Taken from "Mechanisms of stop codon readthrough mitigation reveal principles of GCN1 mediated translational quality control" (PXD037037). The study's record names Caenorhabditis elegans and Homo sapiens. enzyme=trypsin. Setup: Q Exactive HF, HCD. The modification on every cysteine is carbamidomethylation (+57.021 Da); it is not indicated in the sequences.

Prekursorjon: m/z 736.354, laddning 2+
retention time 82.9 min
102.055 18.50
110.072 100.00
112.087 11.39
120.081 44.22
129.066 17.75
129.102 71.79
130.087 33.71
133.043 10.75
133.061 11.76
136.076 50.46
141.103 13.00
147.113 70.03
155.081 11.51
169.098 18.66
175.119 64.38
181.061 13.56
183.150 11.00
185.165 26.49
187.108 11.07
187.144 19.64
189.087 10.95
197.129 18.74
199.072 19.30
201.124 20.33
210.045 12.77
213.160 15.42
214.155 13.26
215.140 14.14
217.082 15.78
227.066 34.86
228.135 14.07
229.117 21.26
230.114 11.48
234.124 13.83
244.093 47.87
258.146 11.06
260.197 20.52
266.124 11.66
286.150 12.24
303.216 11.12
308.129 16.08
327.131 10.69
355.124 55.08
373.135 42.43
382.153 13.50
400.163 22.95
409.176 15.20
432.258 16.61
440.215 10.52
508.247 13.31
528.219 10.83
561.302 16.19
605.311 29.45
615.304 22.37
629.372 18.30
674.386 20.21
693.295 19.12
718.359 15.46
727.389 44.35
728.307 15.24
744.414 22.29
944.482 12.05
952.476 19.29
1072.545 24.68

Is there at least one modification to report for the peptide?
No, none to report.

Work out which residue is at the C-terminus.
K, that is, lysine.

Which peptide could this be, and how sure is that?
DFHGAAEPLCNLK, 99%

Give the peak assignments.
147.113: y1, 260.197: y2, 744.414: y6, 944.482: y8, 1072.545: y10, 605.311: y11 2+, 400.163: b3, 528.219: b5, 728.307: b7, 129.102: y1-H2O, 130.087: y1-NH3, 727.389: y6-NH3, 382.153: b3-H2O, 266.124: internal HGA, 102.055: imm. E, 110.072: imm. H, 120.081: imm. F, 133.043: imm. C(cam)

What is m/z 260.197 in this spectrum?
The ion y2 accounts for m/z 260.197: the last 2 residues (LK), charge 1+.